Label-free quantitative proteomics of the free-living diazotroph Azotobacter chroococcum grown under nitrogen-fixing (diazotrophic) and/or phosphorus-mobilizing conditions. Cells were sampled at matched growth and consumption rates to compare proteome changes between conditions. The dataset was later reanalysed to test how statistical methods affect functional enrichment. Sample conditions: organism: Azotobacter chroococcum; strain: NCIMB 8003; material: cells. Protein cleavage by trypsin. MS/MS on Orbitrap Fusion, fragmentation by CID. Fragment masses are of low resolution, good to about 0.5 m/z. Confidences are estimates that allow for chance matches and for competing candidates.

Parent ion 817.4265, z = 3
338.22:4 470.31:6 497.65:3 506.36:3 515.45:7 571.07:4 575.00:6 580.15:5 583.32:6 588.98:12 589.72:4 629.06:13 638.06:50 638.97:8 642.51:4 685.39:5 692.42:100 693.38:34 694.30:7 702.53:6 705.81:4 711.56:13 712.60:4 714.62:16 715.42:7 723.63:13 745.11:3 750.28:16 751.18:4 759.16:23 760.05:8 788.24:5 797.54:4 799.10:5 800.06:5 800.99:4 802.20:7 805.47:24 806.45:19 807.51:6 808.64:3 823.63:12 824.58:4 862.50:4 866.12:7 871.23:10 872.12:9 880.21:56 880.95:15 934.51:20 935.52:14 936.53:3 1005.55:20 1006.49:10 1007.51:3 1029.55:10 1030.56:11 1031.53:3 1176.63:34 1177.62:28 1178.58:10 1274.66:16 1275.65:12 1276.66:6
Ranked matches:
- STESRLQNLFPTAAEIPEQYR	probable
Mods: none
Molecular formula: C107H168N30O36
Calculated mass: 2449.2238 Da
Mass error: +13.8 ppm
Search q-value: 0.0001
Annotated peaks:
338.22 4 y2
470.31 6 unassigned
497.65 3 unassigned
506.36 3 unassigned
515.45 7 b9^2
571.07 4 unassigned
575.00 6 unassigned
580.15 5 unassigned
583.32 6 unassigned
588.98 12 b10^2
589.72 4 unassigned
629.06 13 y11-H2O^2 or b11-NH3^2
638.06 50 y11^2
638.97 8 unassigned
642.51 4 unassigned
685.39 5 unassigned
692.42 100 y5
693.38 34 y5 M+1
694.30 7 unassigned
702.53 6 unassigned
705.81 4 unassigned
711.56 13 y12^2
712.60 4 unassigned
714.62 16 b13-H2O^2
715.42 7 unassigned
723.63 13 b13^2
745.11 3 unassigned
750.28 16 unassigned
751.18 4 unassigned
759.16 23 b14^2 or y13-H2O^2
760.05 8 unassigned
788.24 5 unassigned
797.54 4 unassigned
799.10 5 unassigned
800.06 5 unassigned
800.99 4 unassigned
802.20 7 unassigned
805.47 24 y6
806.45 19 unassigned
807.51 6 unassigned
808.64 3 unassigned
823.63 12 b15^2
824.58 4 unassigned
862.50 4 unassigned
866.12 7 unassigned
871.23 10 b16-H2O^2
872.12 9 unassigned
880.21 56 b16^2
880.95 15 unassigned
934.51 20 y7
935.52 14 y7 M+1
936.53 3 unassigned
1005.55 20 y8
1006.49 10 y8 M+1
1007.51 3 unassigned
1029.55 10 b9
1030.56 11 unassigned
1031.53 3 unassigned
1176.63 34 b10
1177.62 28 unassigned
1178.58 10 unassigned
1274.66 16 y11
1275.65 12 y11 M+1
1276.66 6 unassigned